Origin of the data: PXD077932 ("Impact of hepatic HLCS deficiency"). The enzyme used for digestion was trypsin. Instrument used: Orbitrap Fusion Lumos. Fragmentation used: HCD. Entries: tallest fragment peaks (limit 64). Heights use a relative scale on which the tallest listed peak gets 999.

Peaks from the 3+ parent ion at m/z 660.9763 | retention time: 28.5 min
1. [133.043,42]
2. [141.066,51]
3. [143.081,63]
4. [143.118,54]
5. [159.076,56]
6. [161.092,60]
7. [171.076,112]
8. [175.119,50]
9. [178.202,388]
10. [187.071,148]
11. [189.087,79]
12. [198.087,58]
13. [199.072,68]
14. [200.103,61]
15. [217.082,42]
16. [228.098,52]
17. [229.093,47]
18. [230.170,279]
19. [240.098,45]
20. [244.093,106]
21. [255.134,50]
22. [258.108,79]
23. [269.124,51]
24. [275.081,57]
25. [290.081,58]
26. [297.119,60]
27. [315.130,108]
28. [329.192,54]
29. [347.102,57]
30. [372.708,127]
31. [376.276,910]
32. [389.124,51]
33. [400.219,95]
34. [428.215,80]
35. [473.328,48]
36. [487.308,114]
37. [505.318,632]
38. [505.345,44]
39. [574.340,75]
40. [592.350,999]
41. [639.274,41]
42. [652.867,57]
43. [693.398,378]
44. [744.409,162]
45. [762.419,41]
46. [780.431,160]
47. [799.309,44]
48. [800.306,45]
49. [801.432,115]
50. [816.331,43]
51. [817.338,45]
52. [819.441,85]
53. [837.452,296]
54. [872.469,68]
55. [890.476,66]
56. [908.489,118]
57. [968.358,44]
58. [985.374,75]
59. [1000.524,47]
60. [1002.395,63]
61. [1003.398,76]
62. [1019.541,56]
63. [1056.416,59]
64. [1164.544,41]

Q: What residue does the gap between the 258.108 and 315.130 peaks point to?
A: Gap: 57.022 | Match: glycine (G) | Residue mass: 57.021

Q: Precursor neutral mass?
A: 1979.907 Da, which is the difference m/z − 1.00728 multiplied by 3.

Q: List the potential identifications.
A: ADAGLNNC(cam)EGAAGSTSEK(tmt) - very high

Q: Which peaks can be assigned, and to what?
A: 133.043 [Imm-C(cam)] | 143.081 [int(AA)] | 159.076 [a2] | 161.092 [int(ST-CO)] | 171.076 [int(ST-H2O)] | 187.071 [b2] | 189.087 [int(ST)] | 199.072 [int(SE-H2O)] | 200.103 [int(GAA)] | 217.082 [int(SE)] | 229.093 [int(NN)] | 230.170 [cleaved tag] | 240.098 [b3-H2O] | 244.093 [int(DAG)] | 258.108 [b3] | 275.081 [int(NC(cam))] | 290.081 [int(C(cam)E)] | 297.119 [b4-H2O] | 315.130 [b4] | 347.102 [int(C(cam)EG)] | 376.276 [y1] | 389.124 [int(NNC(cam))] | 400.219 [a5] | 428.215 [b5] | 487.308 [y2-H2O] | 505.318 [y2] | 574.340 [y3-H2O] | 592.350 [y3] | 639.274 [b7-NH3] | 693.398 [y4] | 762.419 [y5-H2O] | 780.431 [y5] | 799.309 [b8-NH3] | 800.306 [b8-NH3 isotope] | 816.331 [b8] | 817.338 [b8 isotope] | 819.441 [y6-H2O] | 837.452 [y6] | 890.476 [y7-H2O] | 908.489 [y7] | 985.374 [b10-NH3] | 1002.395 [b10] | 1003.398 [b10 isotope]

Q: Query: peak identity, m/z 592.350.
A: Assignment for m/z 592.350: y3, i.e. the last 3 residues (SEK), charge 1+.

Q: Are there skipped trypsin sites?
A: None present.